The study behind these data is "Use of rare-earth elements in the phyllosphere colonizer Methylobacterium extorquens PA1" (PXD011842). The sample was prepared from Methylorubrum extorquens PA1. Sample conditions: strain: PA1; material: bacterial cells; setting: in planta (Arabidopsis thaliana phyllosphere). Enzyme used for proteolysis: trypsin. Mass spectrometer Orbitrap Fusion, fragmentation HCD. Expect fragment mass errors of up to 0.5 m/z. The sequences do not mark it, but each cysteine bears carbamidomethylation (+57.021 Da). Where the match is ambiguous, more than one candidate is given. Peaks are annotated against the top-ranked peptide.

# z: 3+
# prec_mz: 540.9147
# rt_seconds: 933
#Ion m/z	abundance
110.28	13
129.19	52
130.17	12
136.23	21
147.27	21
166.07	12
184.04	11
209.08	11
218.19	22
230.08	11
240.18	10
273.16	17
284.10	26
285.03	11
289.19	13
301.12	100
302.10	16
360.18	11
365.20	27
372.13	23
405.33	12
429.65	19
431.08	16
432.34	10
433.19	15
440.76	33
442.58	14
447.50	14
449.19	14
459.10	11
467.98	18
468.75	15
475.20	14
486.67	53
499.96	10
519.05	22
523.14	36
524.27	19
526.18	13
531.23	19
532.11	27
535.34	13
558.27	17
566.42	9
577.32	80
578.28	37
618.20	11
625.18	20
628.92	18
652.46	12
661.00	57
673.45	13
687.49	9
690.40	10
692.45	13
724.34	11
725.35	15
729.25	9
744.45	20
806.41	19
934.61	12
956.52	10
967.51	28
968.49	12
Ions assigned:
m/z 147.27: y1
m/z 218.19: y2
m/z 365.20: y3
m/z 577.32: y5
m/z 289.19: y5++
m/z 692.45: y6
m/z 806.41: y7
m/z 934.61: y8
m/z 467.98: y8++
m/z 661.00: y12++
m/z 486.67: y13+++
m/z 301.12: b2
m/z 372.13: b3
m/z 558.27: b5
m/z 523.14: b9++
m/z 628.92: b11++
m/z 129.19: y1-H2O
m/z 273.16: a2
m/z 578.28: y5 iso1
Suggested sequence: YHAGEEKNDPDFAK
Confidence in the match: confident
Modifications: none; Elemental formula: C71H101N19O25; Calculated monoisotopic mass: 1619.7216 Da; Precursor error: +0.4 ppm; Bond coverage: 11 of 13; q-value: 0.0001; Protein: Phosphoglycerate kinase (pgk, A9W5A7); Precursor neutral mass: 1619.722 Da